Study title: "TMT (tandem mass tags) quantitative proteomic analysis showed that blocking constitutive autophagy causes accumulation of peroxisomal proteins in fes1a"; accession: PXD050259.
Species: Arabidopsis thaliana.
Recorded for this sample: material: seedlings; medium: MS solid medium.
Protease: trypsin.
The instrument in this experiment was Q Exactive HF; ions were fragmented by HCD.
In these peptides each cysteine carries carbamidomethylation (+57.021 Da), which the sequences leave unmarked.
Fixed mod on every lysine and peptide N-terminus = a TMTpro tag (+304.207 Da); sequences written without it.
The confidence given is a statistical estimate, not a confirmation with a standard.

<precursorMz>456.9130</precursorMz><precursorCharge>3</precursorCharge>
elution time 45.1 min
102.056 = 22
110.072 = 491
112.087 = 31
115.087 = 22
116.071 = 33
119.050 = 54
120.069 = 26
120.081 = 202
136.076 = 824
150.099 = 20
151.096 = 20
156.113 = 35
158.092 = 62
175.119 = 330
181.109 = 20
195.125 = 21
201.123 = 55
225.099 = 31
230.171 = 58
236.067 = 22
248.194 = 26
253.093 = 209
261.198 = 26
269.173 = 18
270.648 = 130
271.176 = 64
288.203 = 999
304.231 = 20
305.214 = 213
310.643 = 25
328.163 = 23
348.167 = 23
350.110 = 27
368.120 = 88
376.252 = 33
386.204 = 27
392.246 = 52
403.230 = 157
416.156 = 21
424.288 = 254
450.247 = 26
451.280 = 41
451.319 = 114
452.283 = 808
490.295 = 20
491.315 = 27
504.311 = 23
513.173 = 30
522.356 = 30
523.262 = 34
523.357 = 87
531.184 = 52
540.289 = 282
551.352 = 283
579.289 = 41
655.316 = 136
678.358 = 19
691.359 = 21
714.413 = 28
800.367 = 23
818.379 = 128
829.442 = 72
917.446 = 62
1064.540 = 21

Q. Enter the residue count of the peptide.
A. A total of 8 residues.

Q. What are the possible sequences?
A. FVYDHDIR
How sure: 0.99

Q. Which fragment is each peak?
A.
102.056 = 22 ?
110.072 = 491 immonium H
112.087 = 31 immonium R-NH3
115.087 = 22 ?
116.071 = 33 ?
119.050 = 54 ?
120.069 = 26 ?
120.081 = 202 immonium F
136.076 = 824 immonium Y
150.099 = 20 ?
151.096 = 20 ?
156.113 = 35 ?
158.092 = 62 y1-NH3
175.119 = 330 y1
181.109 = 20 ?
195.125 = 21 ?
201.123 = 55 ?
225.099 = 31 int DH-CO
230.171 = 58 ?
236.067 = 22 ?
248.194 = 26 ?
253.093 = 209 int DH
261.198 = 26 ?
269.173 = 18 ?
270.648 = 130 y4++
271.176 = 64 y2-NH3
288.203 = 999 y2
304.231 = 20 ?
305.214 = 213 tag ion
310.643 = 25 ?
328.163 = 23 y5++
348.167 = 23 ?
350.110 = 27 ?
368.120 = 88 int DHD
376.252 = 33 ?
386.204 = 27 y3-NH3
392.246 = 52 ?
403.230 = 157 y3
416.156 = 21 int YDH
424.288 = 254 a1
450.247 = 26 ?
451.280 = 41 ?
451.319 = 114 ?
452.283 = 808 b1
490.295 = 20 ?
491.315 = 27 ?
504.311 = 23 ?
513.173 = 30 ?
522.356 = 30 ?
523.262 = 34 y4-NH3
523.357 = 87 a2
531.184 = 52 int YDHD
540.289 = 282 y4
551.352 = 283 b2
579.289 = 41 ?
655.316 = 136 y5
678.358 = 19 ?
691.359 = 21 ?
714.413 = 28 b3
800.367 = 23 y6-H2O
818.379 = 128 y6
829.442 = 72 b4
917.446 = 62 y7
1064.540 = 21 ?